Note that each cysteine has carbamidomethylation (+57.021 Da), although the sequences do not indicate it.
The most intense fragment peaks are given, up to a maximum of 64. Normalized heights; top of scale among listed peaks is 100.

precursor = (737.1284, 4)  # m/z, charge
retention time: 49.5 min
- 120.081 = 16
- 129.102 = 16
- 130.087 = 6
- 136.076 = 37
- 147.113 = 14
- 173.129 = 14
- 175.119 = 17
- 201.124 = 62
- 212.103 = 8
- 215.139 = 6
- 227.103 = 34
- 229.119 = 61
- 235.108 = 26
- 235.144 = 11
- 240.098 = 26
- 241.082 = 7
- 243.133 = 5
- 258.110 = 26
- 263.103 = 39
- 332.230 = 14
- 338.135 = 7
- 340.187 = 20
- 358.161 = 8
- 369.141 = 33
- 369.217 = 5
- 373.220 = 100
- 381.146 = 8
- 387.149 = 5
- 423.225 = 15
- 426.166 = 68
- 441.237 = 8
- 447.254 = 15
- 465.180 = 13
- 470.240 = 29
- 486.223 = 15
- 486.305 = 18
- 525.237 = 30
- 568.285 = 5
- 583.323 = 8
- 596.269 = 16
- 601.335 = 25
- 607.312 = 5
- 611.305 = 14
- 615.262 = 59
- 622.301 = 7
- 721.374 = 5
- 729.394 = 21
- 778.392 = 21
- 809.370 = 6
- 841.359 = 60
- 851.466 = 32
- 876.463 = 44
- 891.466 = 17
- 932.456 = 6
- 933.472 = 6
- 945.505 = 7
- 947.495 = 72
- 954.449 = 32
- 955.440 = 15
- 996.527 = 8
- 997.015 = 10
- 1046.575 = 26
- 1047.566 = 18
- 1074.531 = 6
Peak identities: 120.08 is imm(F), 129.10 is y1-H2O, 130.09 is y1-NH3, 147.11 is y1, 201.12 is a2, 229.12 is b2, 332.23 is y3, 340.19 is int. PEL, 358.16 is b3, 441.24 is int. PELT, 447.25 is y4, 486.22 is b4, 615.26 is b5, 841.36 is b7, 851.47 is y15++, 933.47 is b25+++, 945.51 is y17++, 954.45 is b8
Top candidate: VEEQEPELTSTPNFVVEVIKNDDGKK isolated at M+1
Estimated confidence: 90%
Theoretical neutral mass: 2943.4713 Da
Explained intensity: 32%
Bond coverage: 11 of 25
Protein's organism: Homo sapiens
Residues the ladder does not order: V1-E2, P6-E7, S10-T11, P12-D22, G24-K25

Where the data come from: The sample is from Homo sapiens. Cleaved with trypsin. Fragmentation method: HCD.